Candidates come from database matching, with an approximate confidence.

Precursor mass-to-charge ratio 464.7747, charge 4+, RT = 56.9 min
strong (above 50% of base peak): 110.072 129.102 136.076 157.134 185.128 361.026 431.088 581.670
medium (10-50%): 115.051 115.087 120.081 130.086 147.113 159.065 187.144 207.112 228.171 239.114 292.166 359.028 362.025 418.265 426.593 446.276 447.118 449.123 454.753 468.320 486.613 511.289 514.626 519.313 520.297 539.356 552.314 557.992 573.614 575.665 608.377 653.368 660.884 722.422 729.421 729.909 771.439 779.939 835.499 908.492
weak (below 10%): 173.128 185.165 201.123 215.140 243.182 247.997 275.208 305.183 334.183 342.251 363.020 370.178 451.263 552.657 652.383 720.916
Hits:
1. LALTHSLVLHYGLYKK: 0.99
Elemental formula: C89H142N22O21
Intensity explained: 60%
Residues whose order the peaks leave open: S6-V8, L13-Y14
Assignments: y1-H2O = 129.102; a2 = 157.134; imm H = 110.072; imm Y = 136.076; y15³⁺ = 581.670; b2 = 185.128; y6 = 771.439; y1 = 147.113; y14³⁺ = 557.992; y13³⁺ = 520.297; y5 = 608.377; y1-NH3 = 130.086; y12³⁺ = 486.613; y11²⁺ = 660.884; y13²⁺ = 779.939; y12²⁺ = 729.421; y9-NH3²⁺ = 552.314; y7²⁺ = 454.753; b8 = 835.499; internal TH = 239.114; internal YK = 292.166; b12²⁺ = 653.368; y8²⁺ = 511.289; y7 = 908.492; internal LT-CO = 187.144; internal LT = 215.140; internal SL-CO = 173.128; internal SL = 201.123; y2 = 275.208

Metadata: Sampled organism(s): Homo sapiens. Recorded for this sample: strain: Jurkat; extract: K-GG peptide immunoprecipitation; method: SILAC triple labelling (light/medium/heavy), basic reversed-phase fractionation; fraction: basic reversed-phase fraction 6. Digestion was done with trypsin. Dissociation method: HCD.